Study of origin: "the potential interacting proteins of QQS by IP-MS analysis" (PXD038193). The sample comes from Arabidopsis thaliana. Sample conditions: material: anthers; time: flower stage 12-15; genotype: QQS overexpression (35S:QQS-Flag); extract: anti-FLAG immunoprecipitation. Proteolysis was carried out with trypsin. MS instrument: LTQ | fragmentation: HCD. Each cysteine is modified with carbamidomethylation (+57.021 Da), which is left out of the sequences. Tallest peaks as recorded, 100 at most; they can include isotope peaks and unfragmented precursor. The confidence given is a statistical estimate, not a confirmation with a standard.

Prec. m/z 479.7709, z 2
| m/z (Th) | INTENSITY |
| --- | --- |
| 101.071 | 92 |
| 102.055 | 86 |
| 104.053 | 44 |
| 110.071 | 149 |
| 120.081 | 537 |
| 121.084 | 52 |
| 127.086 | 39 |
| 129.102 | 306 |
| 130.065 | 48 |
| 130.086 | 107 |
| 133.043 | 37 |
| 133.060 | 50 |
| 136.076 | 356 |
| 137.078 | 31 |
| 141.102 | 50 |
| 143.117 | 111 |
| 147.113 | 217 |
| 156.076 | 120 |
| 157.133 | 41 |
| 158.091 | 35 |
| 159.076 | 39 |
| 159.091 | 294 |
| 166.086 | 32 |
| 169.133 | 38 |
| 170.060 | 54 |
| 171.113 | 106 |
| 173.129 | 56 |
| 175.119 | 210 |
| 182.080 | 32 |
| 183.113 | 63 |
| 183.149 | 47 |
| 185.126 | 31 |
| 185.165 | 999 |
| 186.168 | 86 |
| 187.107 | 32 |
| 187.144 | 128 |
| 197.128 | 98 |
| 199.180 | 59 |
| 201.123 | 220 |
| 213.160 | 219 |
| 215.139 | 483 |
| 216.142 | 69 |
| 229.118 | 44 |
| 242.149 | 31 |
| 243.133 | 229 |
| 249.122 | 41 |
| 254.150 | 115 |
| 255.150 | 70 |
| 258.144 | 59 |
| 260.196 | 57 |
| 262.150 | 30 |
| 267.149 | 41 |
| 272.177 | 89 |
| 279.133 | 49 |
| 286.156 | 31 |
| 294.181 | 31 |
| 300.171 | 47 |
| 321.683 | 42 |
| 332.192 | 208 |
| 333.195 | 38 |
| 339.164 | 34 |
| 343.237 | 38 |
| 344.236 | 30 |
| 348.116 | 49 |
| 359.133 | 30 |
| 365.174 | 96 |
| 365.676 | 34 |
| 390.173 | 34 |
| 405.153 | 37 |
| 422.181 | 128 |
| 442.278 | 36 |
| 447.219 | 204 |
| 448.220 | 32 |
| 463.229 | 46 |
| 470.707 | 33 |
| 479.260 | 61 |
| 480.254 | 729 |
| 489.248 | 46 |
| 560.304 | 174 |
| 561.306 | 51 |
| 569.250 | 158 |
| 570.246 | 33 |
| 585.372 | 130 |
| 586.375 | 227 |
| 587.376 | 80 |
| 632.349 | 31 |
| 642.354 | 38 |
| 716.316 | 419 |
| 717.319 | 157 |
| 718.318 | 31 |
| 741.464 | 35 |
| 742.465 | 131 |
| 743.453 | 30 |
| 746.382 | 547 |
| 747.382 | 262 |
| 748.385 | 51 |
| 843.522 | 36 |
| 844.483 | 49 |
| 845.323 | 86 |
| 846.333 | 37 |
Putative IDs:
1. LVWLDGQK, 99%
Modified residues: none
Chemical formula: C45H71N11O12
Intensity explained: 34%
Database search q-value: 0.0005
Measured neutral mass: 957.527 Da
Peak labels: 147.113 y1 +K, 332.192 y3 +GQ, 447.219 y4 +D, 560.304 y5 +L, 746.382 y6 +W, 213.160 b2 +LV, 129.102 y1-H2O, 130.086 y1-NH3, 258.144 y2-NH3, 185.165 a2, 101.071 immonium Q, 159.091 immonium W, 186.168 a2 M+1, 333.195 y3 M+1, 448.220 y4 M+1, 561.306 y5 M+1, 747.382 y6 M+1, 748.385 y6 M+2